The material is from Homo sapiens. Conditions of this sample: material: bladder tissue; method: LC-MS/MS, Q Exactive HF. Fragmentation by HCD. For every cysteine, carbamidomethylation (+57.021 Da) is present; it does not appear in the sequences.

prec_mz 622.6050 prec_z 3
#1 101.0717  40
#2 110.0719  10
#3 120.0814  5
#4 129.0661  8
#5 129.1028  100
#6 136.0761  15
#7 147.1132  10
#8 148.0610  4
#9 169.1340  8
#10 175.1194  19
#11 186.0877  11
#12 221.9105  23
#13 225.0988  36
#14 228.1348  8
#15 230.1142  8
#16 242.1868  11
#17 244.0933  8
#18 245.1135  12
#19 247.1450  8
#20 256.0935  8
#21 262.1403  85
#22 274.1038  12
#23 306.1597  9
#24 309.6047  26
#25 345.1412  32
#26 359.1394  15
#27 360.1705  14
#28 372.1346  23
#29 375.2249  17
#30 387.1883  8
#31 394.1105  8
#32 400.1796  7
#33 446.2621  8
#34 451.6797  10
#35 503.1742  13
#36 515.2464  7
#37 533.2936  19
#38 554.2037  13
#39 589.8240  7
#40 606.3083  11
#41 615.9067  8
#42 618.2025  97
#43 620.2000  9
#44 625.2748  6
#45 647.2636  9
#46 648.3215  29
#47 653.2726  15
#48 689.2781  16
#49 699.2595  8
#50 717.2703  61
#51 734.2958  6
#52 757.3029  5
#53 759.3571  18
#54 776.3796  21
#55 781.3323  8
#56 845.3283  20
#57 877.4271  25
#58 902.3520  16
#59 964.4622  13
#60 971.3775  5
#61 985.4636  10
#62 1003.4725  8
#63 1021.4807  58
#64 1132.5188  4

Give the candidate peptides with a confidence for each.
SHM[+15.9949]MDVQGSTQDSAIKD
Confidence in the match: 95%
Lower-ranked matches: n/a

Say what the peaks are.
m/z 262.1403: y2
m/z 375.2249: y3
m/z 446.2621: y4
m/z 533.2936: y5
m/z 648.3215: y6
m/z 776.3796: y7
m/z 877.4271: y8
m/z 964.4622: y9
m/z 1021.4807: y10
m/z 225.0988: b2
m/z 372.1346: b3
m/z 503.1742: b4
m/z 618.2025: b5
m/z 309.6047: b5(2+)
m/z 717.2703: b6
m/z 359.1394: b6(2+)
m/z 845.3283: b7
m/z 902.3520: b8
m/z 451.6797: b8(2+)
m/z 245.1135: y2-NH3
m/z 759.3571: y7-NH3
m/z 1003.4725: y10-H2O
m/z 1132.5188: y11-NH3
m/z 554.2037: b5-CH4SO
m/z 653.2726: b6-CH4SO
m/z 699.2595: b6-H2O
m/z 781.3323: b7-CH4SO
m/z 971.3775: b9-H2O
m/z 689.2781: a6
m/z 186.0877: int. QG
m/z 228.1348: int. VQ
m/z 230.1142: int. TQ
m/z 242.1868: int. IK
m/z 244.0933: int. QD
m/z 256.0935: int. DSA-H2O
m/z 274.1038: int. DSA
m/z 345.1412: int. TQD
m/z 387.1883: int. DSAI
m/z 394.1105: int. M[+15.9949]MD
m/z 101.0717: imm. Q
m/z 110.0719: imm. H

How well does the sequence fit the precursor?
Referenced to the computed m/z of 622.6050, the error is 0.0 ppm.

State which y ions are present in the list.
y2, y3, y4, y5, y6, y7, y8, y9 and y10.

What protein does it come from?
Protein disulfide-isomerase A4 (PDIA4, P13667), residues 371 to 387.

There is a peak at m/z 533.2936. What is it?
m/z 533.2936 is y5: the last 5 residues (SAIKD), charge 1+.